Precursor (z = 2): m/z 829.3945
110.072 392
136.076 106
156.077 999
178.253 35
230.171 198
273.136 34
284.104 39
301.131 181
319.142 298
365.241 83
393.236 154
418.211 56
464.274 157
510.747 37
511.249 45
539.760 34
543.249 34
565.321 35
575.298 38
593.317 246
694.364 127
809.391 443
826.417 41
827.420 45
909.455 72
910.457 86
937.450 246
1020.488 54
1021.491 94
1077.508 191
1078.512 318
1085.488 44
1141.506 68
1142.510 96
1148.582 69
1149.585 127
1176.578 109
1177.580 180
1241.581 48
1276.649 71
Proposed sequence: (tmt)-YAETDQM(ox)GVVYH
Conf.: 0.99
Elemental formula: C70[13C]4H109N16[15N]O24S | Mass error: +5.3 ppm | Matched intensity: 75% | Cleavages seen: 10 of 11 | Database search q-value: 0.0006 | Protein match: Thioesterase superfamily protein (Dhaf_2748, B8FWG2) | Residues: 13-24 | Termini: one end was not made by the enzyme | Order taken from the database: M7-G8
What each peak is:
ion	m/z
immonium H	110.072
immonium Y	136.076
y1	156.077
whole tag	230.171
y2-H2O	301.131
y2	319.142
a1	365.241
b1	393.236
y3	418.211
b2	464.274
a3	565.321
b3	593.317
b4	694.364
b5	809.391
a6	909.455
b6	937.450
b7-CH4SO	1020.488
b8-CH4SO	1077.508
b8	1141.506
b8 M+1	1142.510
b9-CH4SO	1176.578

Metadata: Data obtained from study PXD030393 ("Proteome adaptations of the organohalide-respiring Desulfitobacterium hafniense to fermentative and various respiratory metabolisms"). Organism(s): Desulfitobacterium hafniense DCB-2. Recorded for this sample: strain: DCB-2; material: cells; extract: OFF-Gel peptide fraction; fraction: 01. The protein sample was treated with trypsin for digestion. Spectra were acquired by HCD fragmentation; the instrument was Orbitrap Fusion Lumos.